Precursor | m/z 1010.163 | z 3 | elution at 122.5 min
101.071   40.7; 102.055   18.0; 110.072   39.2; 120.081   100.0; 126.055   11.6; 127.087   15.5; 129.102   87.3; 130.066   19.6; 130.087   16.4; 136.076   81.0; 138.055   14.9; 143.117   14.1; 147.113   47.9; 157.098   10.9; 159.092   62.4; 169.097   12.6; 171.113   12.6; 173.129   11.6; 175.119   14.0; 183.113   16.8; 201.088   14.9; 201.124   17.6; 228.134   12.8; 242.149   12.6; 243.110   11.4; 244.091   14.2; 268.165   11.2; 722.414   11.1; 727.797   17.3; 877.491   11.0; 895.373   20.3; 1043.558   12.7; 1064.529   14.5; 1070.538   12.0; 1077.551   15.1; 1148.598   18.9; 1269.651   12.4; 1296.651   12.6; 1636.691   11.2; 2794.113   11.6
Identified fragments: 147.113 -> y1 +K | 877.491 -> y8 | 1148.598 -> y11 +AEA | 895.373 -> b7 | 129.102 -> y1-H2O | 130.087 -> y1-NH3 | 228.134 -> internal AGV | 242.149 -> internal VAA | 101.071 -> imm. Q | 102.055 -> imm. E | 120.081 -> imm. F | 136.076 -> imm. Y | 159.092 -> imm. W
Likeliest peptide: WSAC[Carbamidomethyl]NIYSTQNEVAAALAEAGVAVFAWK with an M+1 precursor
Conf.: low, 60%
Could also be: none of these (low, 40%)

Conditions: The sample material stems from Homo sapiens. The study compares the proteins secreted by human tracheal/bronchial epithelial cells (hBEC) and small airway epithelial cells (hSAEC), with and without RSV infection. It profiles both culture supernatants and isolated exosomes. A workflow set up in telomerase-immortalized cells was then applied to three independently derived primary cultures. Recorded for this sample: material: exosomes. Enzyme used for proteolysis: trypsin. The experiment used HCD for fragmentation.